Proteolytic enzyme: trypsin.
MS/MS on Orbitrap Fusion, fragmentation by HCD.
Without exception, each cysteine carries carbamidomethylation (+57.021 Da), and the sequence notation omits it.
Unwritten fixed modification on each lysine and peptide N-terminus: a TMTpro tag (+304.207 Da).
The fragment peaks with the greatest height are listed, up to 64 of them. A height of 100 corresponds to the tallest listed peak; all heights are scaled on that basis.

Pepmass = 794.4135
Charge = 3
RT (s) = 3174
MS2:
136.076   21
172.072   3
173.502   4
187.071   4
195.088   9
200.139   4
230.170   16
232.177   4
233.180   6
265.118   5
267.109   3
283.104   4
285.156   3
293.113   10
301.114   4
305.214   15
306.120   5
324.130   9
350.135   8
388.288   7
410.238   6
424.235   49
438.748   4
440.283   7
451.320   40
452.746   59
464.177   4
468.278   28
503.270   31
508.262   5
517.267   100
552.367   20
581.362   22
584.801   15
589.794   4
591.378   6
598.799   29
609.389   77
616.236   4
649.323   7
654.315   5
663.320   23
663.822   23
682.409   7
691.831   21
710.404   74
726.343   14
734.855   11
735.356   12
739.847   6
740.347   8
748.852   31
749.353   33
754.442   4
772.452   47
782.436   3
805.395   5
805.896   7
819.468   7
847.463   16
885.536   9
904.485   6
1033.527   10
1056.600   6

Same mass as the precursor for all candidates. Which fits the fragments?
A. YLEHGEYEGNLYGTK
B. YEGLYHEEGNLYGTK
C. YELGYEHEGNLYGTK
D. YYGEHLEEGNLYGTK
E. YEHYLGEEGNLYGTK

Option A. How many b and y ions does each candidate match? 20 for A, 12 for B, 13 for C, 12 for D and 12 for E.

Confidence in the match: 99%
Ions assigned: 136.076 imm Y; 172.072 int. GN; 187.071 int. GE; 195.088 int. HG; 265.118 int. EY-28; 267.109 int. EH; 283.104 int. EGN-18; 285.156 int. GNL; 293.113 int. EY; 301.114 int. EGN; 305.214 intact tag; 306.120 int. EHG-18; 324.130 int. EHG; 350.135 int. GEY; 424.235 b4^2; 440.283 a1; 451.320 y1; 452.746 b5^2; 464.177 int. YEGN; 468.278 b1; 508.262 b6-18^2; 517.267 b6^2; 552.367 y2; 581.362 b2; 589.794 b7-18^2; 591.378 y3-18; 598.799 b7^2; 609.389 y3; 654.315 b8-18^2; 663.320 b8^2; 663.822 b8^2 iso1; 682.409 a3; 691.831 b9^2; 710.404 b3; 739.847 b10-18^2; 740.347 b10-18^2 iso1; 748.852 b10^2; 749.353 b10^2 iso1; 754.442 y4-18; 772.452 y4; 805.395 b11^2; 805.896 b11^2 iso1; 819.468 a4; 847.463 b4; 885.536 y5; 904.485 b5; 1033.527 b6; 1056.600 y7